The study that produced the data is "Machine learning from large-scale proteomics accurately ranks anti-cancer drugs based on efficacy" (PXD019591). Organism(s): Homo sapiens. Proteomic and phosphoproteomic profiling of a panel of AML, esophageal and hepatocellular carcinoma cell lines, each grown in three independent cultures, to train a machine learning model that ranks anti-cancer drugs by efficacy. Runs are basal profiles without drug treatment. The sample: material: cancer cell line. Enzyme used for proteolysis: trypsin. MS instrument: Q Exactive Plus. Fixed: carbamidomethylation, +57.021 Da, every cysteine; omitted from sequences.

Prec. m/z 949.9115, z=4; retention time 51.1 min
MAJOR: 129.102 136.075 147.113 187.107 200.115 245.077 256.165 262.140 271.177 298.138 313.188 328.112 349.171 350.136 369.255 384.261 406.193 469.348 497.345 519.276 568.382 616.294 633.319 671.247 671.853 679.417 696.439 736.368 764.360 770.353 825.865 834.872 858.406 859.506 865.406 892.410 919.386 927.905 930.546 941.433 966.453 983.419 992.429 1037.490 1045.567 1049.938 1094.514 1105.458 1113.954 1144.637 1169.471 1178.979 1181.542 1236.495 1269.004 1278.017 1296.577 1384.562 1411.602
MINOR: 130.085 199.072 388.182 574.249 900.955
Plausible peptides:
- KAALLAQYADVT(+79.97)DEEDEADEKDDSGATTMNIGSDK 0.99
Modifications: phosphorylation on T12
Calculated mass: 3795.6194 Da
Precursor error: -0.7 ppm
Cleavages seen: 30 of 34
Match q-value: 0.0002
Neutral mass: 3795.617 Da
Explained peaks: 129.102 -> y1-H2O, 130.085 -> y1-NH3, 136.075 -> immonium Y, 147.113 -> y1, 245.077 -> internal-DE, 256.165 -> internal-AAL, 262.140 -> y2, 271.177 -> b3, 313.188 -> internal-LAQ, 349.171 -> y3, 350.136 -> internal-YAD, 384.261 -> b4, 388.182 -> y4-H2O, 406.193 -> y4, 469.348 -> a5, 497.345 -> b5, 519.276 -> y5, 568.382 -> b6, 616.294 -> y6-NH3, 633.319 -> y6, 671.853 -> b13-H3PO4 2+, 679.417 -> b7-NH3, 696.439 -> b7, 736.368 -> b14-H3PO4 2+, 764.360 -> y7, 770.353 -> y15 2+, 825.865 -> y16-H2O 2+, 834.872 -> y16 2+, 858.406 -> b16-H3PO4 2+, 859.506 -> b8, 865.406 -> y8, 919.386 -> y18-NH3 2+, 927.905 -> y18 2+, 930.546 -> b9, 966.453 -> y9, 983.419 -> y19-H2O 2+, 992.429 -> y19 2+, 1037.490 -> y10, 1045.567 -> b10, 1049.938 -> y20 2+, 1094.514 -> y11, 1105.458 -> y21-H2O 2+, 1144.637 -> b11, 1178.979 -> y22 2+, 1181.542 -> y12, 1236.495 -> y23 2+, 1278.017 -> y24-H3PO4 2+, 1296.577 -> y13, 1411.602 -> y14